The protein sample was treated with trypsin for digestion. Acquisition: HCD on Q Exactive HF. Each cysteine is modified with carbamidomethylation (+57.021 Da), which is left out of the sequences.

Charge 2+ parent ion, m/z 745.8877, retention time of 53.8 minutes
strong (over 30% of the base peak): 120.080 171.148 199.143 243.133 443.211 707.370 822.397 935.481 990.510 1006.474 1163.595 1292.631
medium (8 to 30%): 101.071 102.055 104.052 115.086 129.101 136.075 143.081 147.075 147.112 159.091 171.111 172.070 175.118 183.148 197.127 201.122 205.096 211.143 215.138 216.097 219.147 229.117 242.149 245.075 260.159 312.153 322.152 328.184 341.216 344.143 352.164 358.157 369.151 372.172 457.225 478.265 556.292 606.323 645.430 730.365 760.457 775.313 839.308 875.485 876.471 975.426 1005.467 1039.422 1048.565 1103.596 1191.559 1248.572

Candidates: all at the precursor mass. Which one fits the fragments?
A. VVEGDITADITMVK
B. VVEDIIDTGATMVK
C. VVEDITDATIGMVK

Final answer: B, VVEDIIDTGATMVK.

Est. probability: 0.99
What each peak is: a2+ 171.148 | y9+ 935.481 | b2+ 199.143 | y8+ 822.397 | y12+ 1292.631 | b4+ 443.211 | y11+ 1163.595 | y7+ 707.370 | y10+ 1048.565 | internal-EDI 358.157 | internal-VED 344.143 | y6+ 606.323 | y4+ 478.265 | internal-VEDI 457.225 | E immonium 102.055 | y1+ 147.112 | b3+ 328.184 | y1-H2O+ 129.101 | M immonium 104.052 | b5+ 556.292